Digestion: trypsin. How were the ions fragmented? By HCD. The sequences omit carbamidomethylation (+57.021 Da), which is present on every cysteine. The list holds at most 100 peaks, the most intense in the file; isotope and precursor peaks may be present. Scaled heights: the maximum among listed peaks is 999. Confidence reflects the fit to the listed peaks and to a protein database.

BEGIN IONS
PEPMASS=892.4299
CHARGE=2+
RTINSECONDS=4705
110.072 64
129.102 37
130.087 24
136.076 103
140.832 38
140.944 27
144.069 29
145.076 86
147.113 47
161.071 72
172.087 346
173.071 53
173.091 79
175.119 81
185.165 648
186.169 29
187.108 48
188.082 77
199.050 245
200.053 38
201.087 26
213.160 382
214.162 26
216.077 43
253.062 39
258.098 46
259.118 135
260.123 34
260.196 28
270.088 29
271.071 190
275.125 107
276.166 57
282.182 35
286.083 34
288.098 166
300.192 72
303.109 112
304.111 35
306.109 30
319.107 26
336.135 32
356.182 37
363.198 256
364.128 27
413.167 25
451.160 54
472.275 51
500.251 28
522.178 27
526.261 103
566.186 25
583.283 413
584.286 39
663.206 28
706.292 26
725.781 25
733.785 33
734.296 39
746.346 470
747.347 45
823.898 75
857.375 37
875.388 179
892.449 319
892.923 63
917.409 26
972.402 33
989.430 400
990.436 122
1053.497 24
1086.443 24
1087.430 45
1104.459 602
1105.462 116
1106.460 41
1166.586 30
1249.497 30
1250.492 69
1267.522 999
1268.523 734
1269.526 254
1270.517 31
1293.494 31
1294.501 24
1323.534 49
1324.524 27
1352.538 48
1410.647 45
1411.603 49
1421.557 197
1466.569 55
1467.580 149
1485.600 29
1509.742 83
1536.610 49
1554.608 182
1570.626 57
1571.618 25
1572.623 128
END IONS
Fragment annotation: 275.125 [b2] | 136.076 [immonium Y] | 1509.742 [y13] | 823.898 [y14++] | 110.072 [immonium H] | 1411.603 [b12] | 147.113 [y1] | 1410.647 [y12] | 129.102 [y1-H2O] | 356.182 [b3-H2O] | 1166.586 [y10] | 260.196 [y2] | 706.292 [b12++] | 917.409 [b8] | 1053.497 [y9] | 130.087 [y1-NH3]
Leading candidate: HHVEDLGEYSEDLLK
Confidence: 90%
Mass error: +1.6 ppm
Explained intensity: 7%
Bond coverage: 9 of 14
Measured neutral mass: 1782.845 Da
Residues whose order the peaks leave open: E4-D5, G7-E8, Y9-D12